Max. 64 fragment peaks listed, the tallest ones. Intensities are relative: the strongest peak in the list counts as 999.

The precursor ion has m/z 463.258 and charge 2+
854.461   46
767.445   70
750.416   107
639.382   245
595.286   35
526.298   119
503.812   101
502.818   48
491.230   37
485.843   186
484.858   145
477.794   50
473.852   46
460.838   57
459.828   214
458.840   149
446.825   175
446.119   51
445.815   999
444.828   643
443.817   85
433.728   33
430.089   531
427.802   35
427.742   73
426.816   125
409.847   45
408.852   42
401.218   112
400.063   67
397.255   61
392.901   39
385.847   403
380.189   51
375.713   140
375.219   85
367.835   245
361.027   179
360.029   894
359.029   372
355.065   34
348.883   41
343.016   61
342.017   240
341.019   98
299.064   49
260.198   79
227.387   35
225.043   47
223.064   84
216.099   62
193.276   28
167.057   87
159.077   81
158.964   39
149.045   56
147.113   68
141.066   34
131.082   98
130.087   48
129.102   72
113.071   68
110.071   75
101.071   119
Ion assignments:
| m/z | ion |
|---|---|
| 101.07 | Imm-Q |
| 110.07 | Imm-H |
| 129.10 | y1-H2O |
| 130.09 | y1-NH3 |
| 131.08 | a2 |
| 141.07 | b2-H2O |
| 147.11 | y1 |
| 159.08 | b2 |
| 260.20 | y2 |
| 375.22 | y6-H2O^2 |
| 375.71 | y6-NH3^2 |
| 397.26 | y3 |
| 427.74 | y7^2 |
| 526.30 | y4 |
| 639.38 | y5 |
| 750.42 | y6-NH3 |
| 767.45 | y6 |
| 854.46 | y7 |
Call: ASQLEHLK
Confidence: 99%
Lower-ranked matches: none
Mods: none; Cleavages seen: 7 of 7; From protein: Lipoprotein, putative (SPD_0179, A0A0H2ZMJ7); Observed mass: 924.501 Da; Order not shown by the fragments: none

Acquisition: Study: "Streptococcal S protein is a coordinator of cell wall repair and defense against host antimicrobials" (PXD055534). The sample is from Streptococcus pneumoniae D39. The sample: strain: D39; material: cell lysate; medium: C+Y medium; time: exponential phase (OD600 0.2); extract: GFP-Trap pull-down. The protein sample was treated with trypsin for digestion. Instrument | Orbitrap Exploris 480.